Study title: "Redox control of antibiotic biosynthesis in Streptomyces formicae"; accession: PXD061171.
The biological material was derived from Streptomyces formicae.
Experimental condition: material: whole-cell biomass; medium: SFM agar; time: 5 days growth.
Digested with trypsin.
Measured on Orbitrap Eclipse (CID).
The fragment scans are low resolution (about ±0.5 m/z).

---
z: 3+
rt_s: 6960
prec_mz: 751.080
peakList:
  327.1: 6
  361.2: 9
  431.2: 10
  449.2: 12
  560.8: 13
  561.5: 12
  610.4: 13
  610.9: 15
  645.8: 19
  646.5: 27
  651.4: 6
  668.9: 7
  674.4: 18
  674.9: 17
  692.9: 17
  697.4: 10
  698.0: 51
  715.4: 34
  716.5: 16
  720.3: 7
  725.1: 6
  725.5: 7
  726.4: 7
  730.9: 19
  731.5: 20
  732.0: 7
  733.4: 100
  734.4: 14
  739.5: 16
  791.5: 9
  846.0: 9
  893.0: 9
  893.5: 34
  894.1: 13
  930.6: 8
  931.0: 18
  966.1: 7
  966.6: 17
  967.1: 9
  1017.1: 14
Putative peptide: (tmtpro)-GFEAGLAAVVAGIGATLGATGSG
Confidence in the match: 0.60
Runners-up: none in contention
Measured neutral mass: 2250.218 Da
Fragment ions: 431.2 (y6-18), 449.2 (y6), 610.4 (a3 or b10(2+)), 645.8 (b11(2+)), 674.4 (b12(2+)), 730.9 (b13(2+)), 791.5 (y10), 846.0 (b16(2+)), 893.5 (b17-18(2+)), 931.0 (b18(2+)), 966.1 (b19(2+))